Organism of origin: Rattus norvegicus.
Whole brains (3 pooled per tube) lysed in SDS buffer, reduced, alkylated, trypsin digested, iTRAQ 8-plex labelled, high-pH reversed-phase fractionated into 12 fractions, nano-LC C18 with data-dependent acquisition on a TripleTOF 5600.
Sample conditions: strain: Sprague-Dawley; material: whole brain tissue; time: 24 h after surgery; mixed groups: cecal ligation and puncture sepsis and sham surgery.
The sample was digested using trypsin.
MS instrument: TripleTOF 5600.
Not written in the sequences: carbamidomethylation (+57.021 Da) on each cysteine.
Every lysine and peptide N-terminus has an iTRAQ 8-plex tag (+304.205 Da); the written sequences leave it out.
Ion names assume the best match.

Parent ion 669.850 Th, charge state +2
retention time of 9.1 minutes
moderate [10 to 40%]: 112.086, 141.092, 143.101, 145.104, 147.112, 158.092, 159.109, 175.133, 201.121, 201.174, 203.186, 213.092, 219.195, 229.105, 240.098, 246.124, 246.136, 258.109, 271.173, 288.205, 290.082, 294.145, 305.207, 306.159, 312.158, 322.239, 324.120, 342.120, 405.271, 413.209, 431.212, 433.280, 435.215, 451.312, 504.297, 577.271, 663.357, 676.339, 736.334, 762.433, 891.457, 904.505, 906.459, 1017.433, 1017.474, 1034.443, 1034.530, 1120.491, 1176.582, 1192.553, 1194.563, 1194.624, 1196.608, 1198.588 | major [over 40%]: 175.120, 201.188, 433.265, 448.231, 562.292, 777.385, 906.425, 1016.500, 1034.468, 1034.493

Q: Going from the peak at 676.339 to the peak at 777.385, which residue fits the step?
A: Difference 101.046, in line with threonine (T) (residue mass 101.048).

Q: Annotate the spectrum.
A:
* 175.120 = y1 +R
* 288.205 = y2 +L
* 448.231 = y3 +C
* 577.271 = y4 +E
* 676.339 = y5 +V
* 777.385 = y6 +T
* 906.425 = y7 +E
* 433.265 = b1 +Q
* 663.357 = b3 +ET
* 762.433 = b4 +V
* 891.457 = b5 +E
* 158.092 = y1-NH3
* 271.173 = y2-NH3
* 1034.468 = b6-NH3
* 405.271 = a1
* 112.086 = Imm-R-NH3
* 305.207 = intact tag

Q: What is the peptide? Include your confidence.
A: QETVECLR
Reliability: high

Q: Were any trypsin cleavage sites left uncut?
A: The peptide contains none.